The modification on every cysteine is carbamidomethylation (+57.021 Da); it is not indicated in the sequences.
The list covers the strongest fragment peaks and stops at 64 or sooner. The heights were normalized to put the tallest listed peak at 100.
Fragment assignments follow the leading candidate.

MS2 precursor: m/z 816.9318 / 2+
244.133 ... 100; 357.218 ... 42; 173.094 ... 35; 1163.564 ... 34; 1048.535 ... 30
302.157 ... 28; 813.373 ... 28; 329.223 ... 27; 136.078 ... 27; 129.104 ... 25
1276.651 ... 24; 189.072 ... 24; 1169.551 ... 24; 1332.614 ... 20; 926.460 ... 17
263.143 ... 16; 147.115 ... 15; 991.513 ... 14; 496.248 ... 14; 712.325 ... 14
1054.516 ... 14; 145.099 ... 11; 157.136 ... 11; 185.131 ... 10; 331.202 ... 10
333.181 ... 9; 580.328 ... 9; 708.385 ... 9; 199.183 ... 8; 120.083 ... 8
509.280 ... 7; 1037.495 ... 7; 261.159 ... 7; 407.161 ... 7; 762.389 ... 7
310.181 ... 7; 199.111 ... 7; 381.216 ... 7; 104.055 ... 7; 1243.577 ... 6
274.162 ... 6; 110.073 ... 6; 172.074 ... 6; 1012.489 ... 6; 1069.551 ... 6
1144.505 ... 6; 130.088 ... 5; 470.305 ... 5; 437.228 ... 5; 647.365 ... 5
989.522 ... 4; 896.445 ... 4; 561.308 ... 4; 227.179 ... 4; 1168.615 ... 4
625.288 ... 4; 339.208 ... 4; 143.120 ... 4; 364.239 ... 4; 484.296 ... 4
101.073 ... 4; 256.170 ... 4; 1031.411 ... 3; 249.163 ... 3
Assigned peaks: 147.115 y1 +K | 310.181 y2 +Y | 381.216 y3 +A | 509.280 y4 +Q | 991.513 y8 | 1048.535 y9 +G | 1163.564 y10 +D | 1276.651 y11 +I | 173.094 b2 +TA | 244.133 b3 +A | 357.218 b4 +I | 470.305 b5 +I | 129.104 y1-H2O | 130.088 y1-NH3 | 339.208 b4-H2O | 145.099 a2 | 329.223 a4 | 157.136 int. AI-CO | 185.131 int. AI | 199.183 int. II-CO | 227.179 int. II | 256.170 int. AAI | 101.073 imm. Q | 136.078 imm. Y
Peptide matches:
#1 TAAIIDGPWQAQAYK - 99%
PTMs: none
Formula: C75H113N19O22
Calculated mass: 1631.8308 Da
Backbone bonds with an ion: 10 of 14
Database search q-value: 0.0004
Protein match: Maltodextrin-binding protein (RAK27_08035, A0AAW9JVF5)
Species: Carnobacterium maltaromaticum
Precursor neutral mass: 1631.849 Da
Order not fixed by the main ion series: T1-A2, P8-A11
Likely interfering peptide: MGIYDQLTSEYGEK (2+, m/z 817.38): 189.072 b2 | 302.157 b3 | 333.181 y3 | 496.248 y4 | 625.288 y5 | 712.325 y6 | 813.373 y7 | 926.460 y8 | 1054.516 y9 | 1169.551 y10 | 1332.614 y11

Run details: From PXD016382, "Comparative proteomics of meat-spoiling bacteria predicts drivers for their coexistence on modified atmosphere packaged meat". Conditions of this sample: material: bacterial cells; medium: meat simulation medium; time: exponential growth phase. For digestion, trypsin was used. For these measurements the instrument was Q Exactive HF-X and fragmentation was done by HCD.